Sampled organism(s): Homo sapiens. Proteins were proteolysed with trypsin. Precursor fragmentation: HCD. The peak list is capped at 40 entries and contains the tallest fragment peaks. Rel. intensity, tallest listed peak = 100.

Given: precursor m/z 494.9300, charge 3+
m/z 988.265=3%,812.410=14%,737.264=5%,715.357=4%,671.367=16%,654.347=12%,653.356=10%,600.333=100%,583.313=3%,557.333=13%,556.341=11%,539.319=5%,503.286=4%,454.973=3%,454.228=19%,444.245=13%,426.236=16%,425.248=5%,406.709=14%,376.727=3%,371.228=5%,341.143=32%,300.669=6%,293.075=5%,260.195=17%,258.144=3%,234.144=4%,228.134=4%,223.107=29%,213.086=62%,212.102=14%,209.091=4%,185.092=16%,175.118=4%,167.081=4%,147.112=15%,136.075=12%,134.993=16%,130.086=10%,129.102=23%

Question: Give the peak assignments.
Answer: 147.112 y_1 +K; 260.195 y_2 +I; 503.286 y_4 +NE; 600.333 y_5 +P; 300.669 y_5^2; 715.357 y_6 +D; 812.410 y_7 +P; 406.709 y_7^2; 444.245 b_4; 557.333 b_5 +L; 671.367 b_6 +N; 129.102 y_1-18; 130.086 y_1-17; 371.228 y_3-18; 583.313 y_5-17; 426.236 b_4-18; 539.319 b_5-18; 653.356 b_6-18; 654.347 b_6-17; 185.092 int PD-28; 212.102 int NP; 213.086 int PD; 228.134 int LN; 341.143 int PNE; 454.228 int PNEI

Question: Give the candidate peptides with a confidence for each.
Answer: KN(deam)VTLNPDPNEIK (0.90) / KNVTLN(deam)PDPNEIK (0.05)

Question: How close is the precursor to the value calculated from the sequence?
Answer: The theoretical value, m/z 494.9315, yields a relative error of -3.0 ppm.

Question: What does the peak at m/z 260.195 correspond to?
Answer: m/z 260.195 is assigned as y_2, that is, the last 2 residues (IK), charge 1+.